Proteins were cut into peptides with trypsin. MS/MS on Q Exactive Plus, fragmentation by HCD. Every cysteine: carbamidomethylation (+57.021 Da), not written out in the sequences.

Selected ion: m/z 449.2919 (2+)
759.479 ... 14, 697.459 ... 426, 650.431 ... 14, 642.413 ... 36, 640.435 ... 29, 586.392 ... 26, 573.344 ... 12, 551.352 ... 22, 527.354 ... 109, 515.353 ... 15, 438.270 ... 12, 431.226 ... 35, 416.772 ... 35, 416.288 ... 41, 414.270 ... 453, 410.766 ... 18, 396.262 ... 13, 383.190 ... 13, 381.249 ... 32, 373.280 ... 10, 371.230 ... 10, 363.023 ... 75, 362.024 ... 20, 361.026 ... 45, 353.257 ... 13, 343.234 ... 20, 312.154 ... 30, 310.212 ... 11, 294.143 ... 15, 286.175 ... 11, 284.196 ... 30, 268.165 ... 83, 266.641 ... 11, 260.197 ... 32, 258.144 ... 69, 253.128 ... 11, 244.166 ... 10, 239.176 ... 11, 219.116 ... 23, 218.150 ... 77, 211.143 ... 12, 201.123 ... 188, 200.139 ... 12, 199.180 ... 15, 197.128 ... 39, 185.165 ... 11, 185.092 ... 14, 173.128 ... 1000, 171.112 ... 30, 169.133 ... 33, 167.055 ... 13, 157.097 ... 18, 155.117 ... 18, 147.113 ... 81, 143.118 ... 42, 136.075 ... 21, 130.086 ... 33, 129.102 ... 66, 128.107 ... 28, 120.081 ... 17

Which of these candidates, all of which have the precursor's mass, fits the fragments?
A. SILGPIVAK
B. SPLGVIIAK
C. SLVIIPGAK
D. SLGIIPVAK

The answer is SLGIIPVAK, option D.

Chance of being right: 0.99
Peak identities: 147.11 -> y1; 218.15 -> y2; 414.27 -> y4; 527.35 -> y5; 640.44 -> y6; 697.46 -> y7; 201.12 -> b2; 258.14 -> b3; 371.23 -> b4; 129.10 -> y1-H2O; 130.09 -> y1-NH3; 200.14 -> y2-H2O; 396.26 -> y4-H2O; 173.13 -> a2; 343.23 -> a4; 143.12 -> internal-LG-CO; 169.13 -> internal-PV-CO; 171.11 -> internal-LG; 197.13 -> internal-PV; 211.14 -> internal-IP; 268.17 -> internal-PVA; 284.20 -> internal-LGI; 310.21 -> internal-IPV; 381.25 -> internal-GIIP